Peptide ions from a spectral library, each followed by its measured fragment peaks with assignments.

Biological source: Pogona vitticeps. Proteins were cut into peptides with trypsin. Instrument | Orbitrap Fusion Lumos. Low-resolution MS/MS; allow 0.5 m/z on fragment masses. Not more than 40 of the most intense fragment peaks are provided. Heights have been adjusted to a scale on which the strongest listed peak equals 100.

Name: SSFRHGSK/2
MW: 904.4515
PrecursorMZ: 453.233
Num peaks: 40
175.1 10 b(2)+
234.2 10 y(2)+
291.2 15 y(3)+
308.3 7 b(5)++
322.9 12
336.6 13
357.0 14
357.8 10
366.2 22 y(6)++
371.3 8 b(7)-H2O++
375.1 7
380.3 30 b(7)++
389.4 27
400.6 16
410.0 38 y(7)++
417.2 8
421.0 7
423.1 11
426.9 9
428.2 15 y(4)+
429.5 12
435.4 42
438.3 8
439.0 9
444.5 100 prec-H2O++
447.7 12
478.3 26 b(4)+
557.6 10
584.4 19 y(5)+
615.4 24 b(5)+
644.4 8 a(6)+
672.4 27 b(6)+
690.4 6
713.4 13 y(6)-H2O+
714.4 7
731.4 47 y(6)+
741.4 17 b(7)-H2O+
759.4 39 b(7)+
777.4 41
818.5 8 y(7)+
Estimated probability: 99%

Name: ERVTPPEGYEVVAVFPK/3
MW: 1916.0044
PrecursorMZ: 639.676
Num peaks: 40
244.2 23 y(2)+
279.2 76
280.2 26
391.3 22 y(3)+
434.1 18 b(8)++
486.3 23 b(4)+
501.1 16
512.3 22
515.3 18 b(9)++
525.3 19
561.4 29 y(5)+
580.0 27 b(10)++
603.6 15
622.5 19
660.5 48 y(6)+
679.2 18 b(12)++
687.6 16
703.0 29
709.3 42
712.0 20
715.2 14
738.5 16
757.6 26
759.6 51 y(7)+
761.4 16
767.4 14 y(14)++
785.2 21
809.5 39 b(7)+
852.5 20
866.4 58 b(8)+
870.4 23
888.6 38 y(8)+
972.6 17
978.4 17
981.5 19
982.4 53
999.5 39
1000.5 100
1029.5 28 b(9)+
1158.5 37 b(10)+
Estimated probability: 99%

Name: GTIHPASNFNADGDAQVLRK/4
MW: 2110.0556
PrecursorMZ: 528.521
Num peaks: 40
251.2 10
357.7 19 y(6)++
385.0 9
409.3 20 b(4)+
416.3 18 y(3)+
441.0 15
443.9 62 y(8)++
449.4 12
485.4 32
497.5 10 y(4)-H2O+
501.4 61 y(9)++
511.4 13 b(10)-H2O++
515.5 29 y(4)+
520.3 20 b(10)++
537.0 100 y(10)++
557.1 12
577.4 14 b(6)+
585.5 43
593.8 46 y(11)++
594.5 48
599.5 10
614.2 15 y(17)+++
643.5 19 y(5)+
646.3 14 b(7)-H2O+
658.7 13
664.4 19 b(7)+
667.5 20 y(12)++
714.5 27 y(6)+
727.4 10
750.5 14
760.4 31 b(8)-H2O+
778.4 77 b(8)+
834.8 14
835.5 16
843.6 15
852.2 12 y(16)++
886.5 26 y(8)+
889.6 16
925.5 30 b(9)+
1001.6 24 y(9)+
Estimated probability: 99%

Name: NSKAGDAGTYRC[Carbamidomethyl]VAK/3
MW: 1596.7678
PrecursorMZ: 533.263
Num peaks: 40
218.2 5 y(2)+
295.2 5
401.3 6 b(4)+
460.6 10
466.6 21 y(13)+++
477.7 6 y(8)++
484.4 5
489.5 7
492.8 14
495.6 28 y(14)+++
497.7 5
502.4 5
505.5 7
509.7 27
512.1 8
513.4 40 y(9)++
515.6 7
516.4 5
520.7 9
521.7 12
524.6 12
527.6 59 prec-H2O+++
528.3 15
571.0 5 y(10)++
573.2 8 b(6)+
590.5 5 y(11)-H2O++
599.5 38 y(11)++
626.0 10 y(12)-H2O++
635.0 100 y(12)++
641.5 7 b(12)++
669.5 5
677.0 9
691.1 11 b(13)++
699.1 43 y(13)++
717.6 5
726.6 10 b(14)++
735.5 7
742.5 17 y(14)++
1051.5 10
1122.6 8 y(10)-H2O+
Estimated probability: 99%

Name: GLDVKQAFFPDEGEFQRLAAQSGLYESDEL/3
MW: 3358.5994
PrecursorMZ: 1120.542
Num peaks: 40
243.2 27 y(2)-H2O+
286.2 30 b(3)+
596.1 33
641.5 27 b(6)+
712.5 29 b(7)+
859.5 40 b(8)+
881.6 27
935.5 38
1006.6 64 b(9)+
1025.8 28 y(27)+++
1039.4 31 b(18)++
1055.4 26
1060.8 26
1075.0 34 b(19)++
1075.6 53
1101.8 29 b(20)-H2O++ or y(29)+++
1110.7 44 b(20)++
1143.6 33
1174.8 53 b(21)++
1214.5 27
1218.7 39 b(11)+
1237.9 34 b(23)-H2O++
1246.8 77 b(23)++
1267.6 26
1289.8 44
1293.8 38
1303.4 100 b(24)++
1326.8 26
1342.6 42
1361.5 26
1370.9 27
1375.8 28 b(25)-H2O++
1384.9 62 b(25)++
1441.0 33
1449.7 41 b(26)++
1507.8 27
1549.9 49
1579.8 26
1599.9 33
1636.8 28
Estimated probability: 99%